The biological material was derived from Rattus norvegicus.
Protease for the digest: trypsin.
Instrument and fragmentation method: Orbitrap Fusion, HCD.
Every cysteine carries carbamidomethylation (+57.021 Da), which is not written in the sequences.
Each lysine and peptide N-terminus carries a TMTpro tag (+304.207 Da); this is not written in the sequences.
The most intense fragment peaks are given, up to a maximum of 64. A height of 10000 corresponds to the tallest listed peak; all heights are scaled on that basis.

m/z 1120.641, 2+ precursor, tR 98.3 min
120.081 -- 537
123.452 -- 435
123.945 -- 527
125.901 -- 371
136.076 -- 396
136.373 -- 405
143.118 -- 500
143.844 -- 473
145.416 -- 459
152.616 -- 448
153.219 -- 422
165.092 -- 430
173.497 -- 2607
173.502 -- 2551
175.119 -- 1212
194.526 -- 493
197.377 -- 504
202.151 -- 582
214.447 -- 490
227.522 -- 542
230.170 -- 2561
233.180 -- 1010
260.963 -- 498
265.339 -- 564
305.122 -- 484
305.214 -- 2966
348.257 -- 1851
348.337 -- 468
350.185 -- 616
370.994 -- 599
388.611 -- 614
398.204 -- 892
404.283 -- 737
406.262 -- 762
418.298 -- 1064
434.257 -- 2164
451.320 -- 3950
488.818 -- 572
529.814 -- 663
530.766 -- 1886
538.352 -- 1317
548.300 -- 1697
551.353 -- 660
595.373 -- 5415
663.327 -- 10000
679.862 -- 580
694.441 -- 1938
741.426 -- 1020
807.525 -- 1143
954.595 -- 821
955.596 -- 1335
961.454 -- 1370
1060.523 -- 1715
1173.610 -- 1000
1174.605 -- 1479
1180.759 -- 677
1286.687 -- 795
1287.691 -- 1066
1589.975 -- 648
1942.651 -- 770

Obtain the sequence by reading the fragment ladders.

The precursor at m/z 1120.641 with charge 2+ has a neutral mass of 2239.267 Da.

Reading from the C-terminal end, the y series starts at water plus a proton (19.018):
y1 451.320: +432.302 = K(+304.21)
y2 538.352: +87.032 = S
y3 595.373: +57.021 = G
y4 694.441: +99.068 = V
y5 807.525: +113.084 = L/I
y6 954.595: +147.070 = F
y8 1180.759: +226.164 = tentatively L/I + L/I
End of the y ladder to MH+: 1059.52 = a gap, left open

b series | from N-terminus | start H+ (1.007):
b1 434.257: +433.250 = E with the terminal +304.21
b2 548.300: +114.043 = N
b3 663.327: +115.027 = D
b ion 961.454: +298.127 = a gap, left open
b ion 1060.523: +99.069 = V
b ion 1173.610: +113.087 = L/I
b ion 1286.687: +113.077 = L/I

What the steps support is END{298.127}VLLFLVGSK; they leave the rest open. Mass does not tell L from I, so L stands for either.

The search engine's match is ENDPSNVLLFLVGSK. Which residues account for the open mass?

Gap 298.127 -> PSN (298.128)
Its calculated mass is 2239.271 Da, and the precursor gives 2239.267.

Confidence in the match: very high, 99%
Peaks accounted for:
| m/z | ion |
|---|---|
| 451.32 | y1 |
| 538.35 | y2 |
| 595.37 | y3 |
| 694.44 | y4 |
| 807.53 | y5 |
| 954.60 | y6 |
| 1180.76 | y8 |
| 434.26 | b1 |
| 548.30 | b2 |
| 663.33 | b3 |
| 961.45 | b6 |
| 1060.52 | b7 |
| 1173.61 | b8 |
| 1286.69 | b9 |
| 406.26 | a1 |
| 398.20 | int PSNV |
| 120.08 | Imm-F |
| 305.21 | cleaved tag |
| 1287.69 | b9 isotope |